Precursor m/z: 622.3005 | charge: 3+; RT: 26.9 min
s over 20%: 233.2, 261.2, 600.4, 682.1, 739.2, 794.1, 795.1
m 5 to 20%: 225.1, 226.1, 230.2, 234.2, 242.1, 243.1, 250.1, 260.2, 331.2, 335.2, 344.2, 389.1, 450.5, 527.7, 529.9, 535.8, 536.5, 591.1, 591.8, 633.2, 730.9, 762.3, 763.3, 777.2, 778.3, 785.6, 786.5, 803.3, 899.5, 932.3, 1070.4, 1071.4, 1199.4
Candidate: FLQNYEGNHEQSSALK
Est. probability: 0.99
Other candidates: none
Modifications: none
Formula: C81H121N23O28
Mass error: +2.4 ppm
Bond coverage: 10 of 15
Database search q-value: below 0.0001
From protein: Prespore-specific transcriptional regulator RsfA (rsfA, P39650)
Location: 166-181
Taxon: Bacillus subtilis
Interpreted peaks:
* 233.2 = a2+
* 242.1 = y2-H2O+
* 243.1 = y2-NH3+ or b2-H2O+
* 260.2 = y2+
* 261.2 = b2+
* 331.2 = y3+
* 389.1 = b3+
* 450.5 = y8++
* 535.8 = y10++ or y14+++
* 600.4 = y11++
* 633.2 = y6+
* 682.1 = y12++
* 739.2 = y13++
* 762.3 = y7+
* 777.2 = b6-H2O+
* 778.3 = b6-NH3+
* 795.1 = b6+ or b14-NH3++
* 803.3 = b14++ or y14++
* 899.5 = y8+
* 1070.4 = y10+
* 1199.4 = y11+

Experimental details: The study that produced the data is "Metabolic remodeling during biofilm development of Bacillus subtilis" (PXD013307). The biological material was derived from Bacillus subtilis subsp. subtilis NCIB 3610 = ATCC 6051 = DSM 10. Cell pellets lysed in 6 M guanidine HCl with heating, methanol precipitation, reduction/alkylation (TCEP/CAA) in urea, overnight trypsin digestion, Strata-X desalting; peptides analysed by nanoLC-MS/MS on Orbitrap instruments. Recorded for this sample: strain: NCIB 3610; material: pellicle biofilm cells; time: 32 h. Digestion: trypsin. Fragmentation mode: HCD. Fragment m/z values are accurate only to about 0.5.